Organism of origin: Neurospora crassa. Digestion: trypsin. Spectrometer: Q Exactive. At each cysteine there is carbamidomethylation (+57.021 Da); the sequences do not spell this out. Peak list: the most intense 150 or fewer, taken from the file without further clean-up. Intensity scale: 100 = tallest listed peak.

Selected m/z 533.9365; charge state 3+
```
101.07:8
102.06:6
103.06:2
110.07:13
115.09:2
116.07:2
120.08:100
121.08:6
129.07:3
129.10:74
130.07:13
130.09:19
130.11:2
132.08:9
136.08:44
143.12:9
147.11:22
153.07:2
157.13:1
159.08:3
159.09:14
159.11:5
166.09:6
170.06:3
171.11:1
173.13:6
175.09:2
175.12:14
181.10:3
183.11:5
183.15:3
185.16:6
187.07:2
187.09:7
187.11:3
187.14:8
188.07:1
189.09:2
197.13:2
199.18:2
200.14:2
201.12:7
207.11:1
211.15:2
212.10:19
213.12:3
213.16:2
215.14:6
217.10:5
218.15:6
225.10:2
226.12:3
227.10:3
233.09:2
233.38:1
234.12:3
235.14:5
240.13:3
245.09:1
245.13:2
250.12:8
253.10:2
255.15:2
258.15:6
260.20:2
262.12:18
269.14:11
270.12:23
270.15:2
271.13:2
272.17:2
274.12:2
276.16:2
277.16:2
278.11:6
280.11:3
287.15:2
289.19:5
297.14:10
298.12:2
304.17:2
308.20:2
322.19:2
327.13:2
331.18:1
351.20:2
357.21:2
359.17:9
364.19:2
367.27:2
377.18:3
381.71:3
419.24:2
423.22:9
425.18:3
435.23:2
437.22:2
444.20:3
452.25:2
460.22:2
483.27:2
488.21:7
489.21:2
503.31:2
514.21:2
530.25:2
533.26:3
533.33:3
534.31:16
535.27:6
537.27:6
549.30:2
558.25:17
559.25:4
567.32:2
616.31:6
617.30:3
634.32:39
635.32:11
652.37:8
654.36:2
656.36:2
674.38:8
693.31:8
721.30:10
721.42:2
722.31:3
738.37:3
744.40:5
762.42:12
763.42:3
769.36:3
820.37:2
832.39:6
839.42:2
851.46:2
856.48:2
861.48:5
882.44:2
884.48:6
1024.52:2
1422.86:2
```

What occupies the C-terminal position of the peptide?
Lysine, i.e. K.

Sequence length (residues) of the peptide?
Number of residues: 12.

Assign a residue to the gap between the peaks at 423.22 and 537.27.
The residue mass of asparagine (N) is 114.04, which matches the gap of 114.05.

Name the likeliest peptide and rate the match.
QWFNYVKPNFEK, probability 99%

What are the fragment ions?
147.11 [y1+], 276.16 [y2+], 423.22 [y3+], 537.27 [y4+], 269.14 [y4++], 634.32 [y5+], 762.42 [y6+], 381.71 [y6++], 861.48 [y7+], 129.10 [y1-H2O+], 130.09 [y1-NH3+], 258.15 [y2-H2O+], 130.07 [y2-NH3++], 616.31 [y5-H2O+], 617.30 [y5-NH3+], 744.40 [y6-H2O+], 297.14 [b2-H2O+], 298.12 [b2-NH3+], 444.20 [b3-H2O+], 558.25 [b4-H2O+], 721.30 [b5-H2O+], 820.37 [b6-H2O+], 101.07 [a1+], 287.15 [a2+], 212.10 [PN internal], 234.12 [FN-CO internal], 250.12 [NY-CO internal], 262.12 [FN internal], 278.11 [NY internal], 359.17 [PNF internal], 377.18 [NYV internal], 425.18 [FNY internal], 488.21 [PNFE internal], 102.06 [imm(E)], 120.08 [imm(F)], 136.08 [imm(Y)], 159.09 [imm(W)], 121.08 [imm(F) isotope], 130.11 [y1-H2O+ isotope], 559.25 [b4-H2O+ isotope], 635.32 [y5+ isotope], 722.31 [b5-H2O+ isotope], 763.42 [y6+ isotope]

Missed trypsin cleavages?
No missed cleavages.